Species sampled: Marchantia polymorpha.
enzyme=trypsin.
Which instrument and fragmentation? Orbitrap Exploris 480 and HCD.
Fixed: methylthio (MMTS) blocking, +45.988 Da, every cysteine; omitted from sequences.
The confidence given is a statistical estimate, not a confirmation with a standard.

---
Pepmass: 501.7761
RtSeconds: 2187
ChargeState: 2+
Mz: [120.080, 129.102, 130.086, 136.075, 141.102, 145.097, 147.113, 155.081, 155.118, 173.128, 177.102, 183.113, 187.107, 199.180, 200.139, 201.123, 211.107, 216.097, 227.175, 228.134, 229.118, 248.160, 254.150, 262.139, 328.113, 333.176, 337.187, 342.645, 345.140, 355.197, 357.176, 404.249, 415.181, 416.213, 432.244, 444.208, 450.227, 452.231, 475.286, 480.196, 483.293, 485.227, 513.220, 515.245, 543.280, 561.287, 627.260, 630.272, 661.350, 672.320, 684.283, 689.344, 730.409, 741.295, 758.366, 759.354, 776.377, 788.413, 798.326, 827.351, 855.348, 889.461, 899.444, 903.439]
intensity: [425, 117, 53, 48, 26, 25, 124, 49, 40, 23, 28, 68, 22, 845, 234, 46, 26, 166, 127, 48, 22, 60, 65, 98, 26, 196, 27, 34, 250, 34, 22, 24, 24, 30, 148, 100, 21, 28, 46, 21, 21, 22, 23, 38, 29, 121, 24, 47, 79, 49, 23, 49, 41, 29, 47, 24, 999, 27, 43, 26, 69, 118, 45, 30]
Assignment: LISQEVADK (99%)
Molecular formula: C43H75N11O16 | Monoisotopic mass: 1001.5393 Da | Matched intensity: 67% | Bonds covered: 8 of 8 | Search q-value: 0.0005 | From protein: indole-3-pyruvate monooxygenase (Mp_6g01420, A0AAF6BME2) | Position in protein: 525-533 | Taxon: Marchantia polymorpha | Neutral mass: 1001.538 Da
Peaks accounted for: 776.377 y7+, 199.180 a2+, 345.140 SQE internal, 333.176 y3+, 216.097 SQ internal, 432.244 y4+, 227.175 b2+, 147.113 y1+, 561.287 y5+, 889.461 y8+, 129.102 y1-H2O+, 444.208 SQEV internal, 262.139 y2+, 183.113 IS-H2O internal, 130.086 y1-NH3+, 672.320 y6-NH3+, 689.344 y6+, 758.366 y7-H2O+, 201.123 IS internal, 543.280 y5-H2O+, 211.107 EV-H2O internal, 415.181 EVAD internal, 759.354 y7-NH3+, 173.128 IS-CO internal, 229.118 EV internal, 357.176 QEV internal